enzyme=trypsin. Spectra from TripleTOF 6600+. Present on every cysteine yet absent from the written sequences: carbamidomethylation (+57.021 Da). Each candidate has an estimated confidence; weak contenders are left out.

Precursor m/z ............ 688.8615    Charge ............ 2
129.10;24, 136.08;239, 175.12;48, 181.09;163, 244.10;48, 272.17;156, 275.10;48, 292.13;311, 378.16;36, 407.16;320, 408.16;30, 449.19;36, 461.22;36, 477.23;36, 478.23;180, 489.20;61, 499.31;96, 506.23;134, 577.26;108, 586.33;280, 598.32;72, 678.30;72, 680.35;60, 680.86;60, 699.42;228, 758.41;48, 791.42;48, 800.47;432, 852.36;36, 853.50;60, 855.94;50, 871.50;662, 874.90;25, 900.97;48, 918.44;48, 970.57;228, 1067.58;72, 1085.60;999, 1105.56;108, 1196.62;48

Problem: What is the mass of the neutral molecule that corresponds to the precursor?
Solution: (m/z − 1.00728) × 2 = 1375.708 Da.

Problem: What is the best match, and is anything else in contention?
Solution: {"YQDVATLSNLPR": "99%"}

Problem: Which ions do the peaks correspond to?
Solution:
175.12	y1
272.17	y2
499.31	y4
586.33	y5
699.42	y6
800.47	y7
871.50	y8
970.57	y9
1085.60	y10
292.13	b2
407.16	b3
506.23	b4
577.26	b5
1105.56	b10
853.50	y8-H2O
1067.58	y10-H2O
1196.62	y11-NH3
598.32	y11-H2O²⁺
275.10	b2-NH3
489.20	b4-NH3
478.23	a4
680.35	precursor-NH3²⁺
136.08	immonium Y

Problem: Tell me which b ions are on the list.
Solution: b2, b3, b4, b5 and b10.